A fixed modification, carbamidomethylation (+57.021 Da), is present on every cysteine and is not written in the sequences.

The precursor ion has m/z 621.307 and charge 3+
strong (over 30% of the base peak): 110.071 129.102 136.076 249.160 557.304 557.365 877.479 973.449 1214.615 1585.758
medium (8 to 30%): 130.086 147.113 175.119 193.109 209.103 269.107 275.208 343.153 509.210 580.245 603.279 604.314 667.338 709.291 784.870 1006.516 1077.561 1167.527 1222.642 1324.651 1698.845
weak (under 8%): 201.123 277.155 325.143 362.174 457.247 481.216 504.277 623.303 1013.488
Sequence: YINEQHAEPLYNDKK (confidence 99%)
Molecular formula: C83H124N22O27; Calculated monoisotopic mass: 1860.9006 Da; Precursor neutral mass: 1860.899 Da; Order not shown by the fragments: N3-Q5, P9-L10, N12-D13
Matched peaks:
110.071  imm H
129.102  y_1-18
130.086  y_1-17
136.076  imm Y
147.113  y_1
209.103  internal-HA
249.160  a_2
275.208  y_2
277.155  b_2
504.277  y_4
509.210  internal-NEQH
603.279  internal-PLYND
667.338  y_5
784.870  y_13-17(2+)
877.479  y_7
1006.516  y_8
1077.561  y_9
1214.615  y_10
1324.651  y_11-18
1585.758  y_13
1698.845  y_14

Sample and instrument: Enzyme used for proteolysis: trypsin. Note that the instrument was Orbitrap Exploris 480.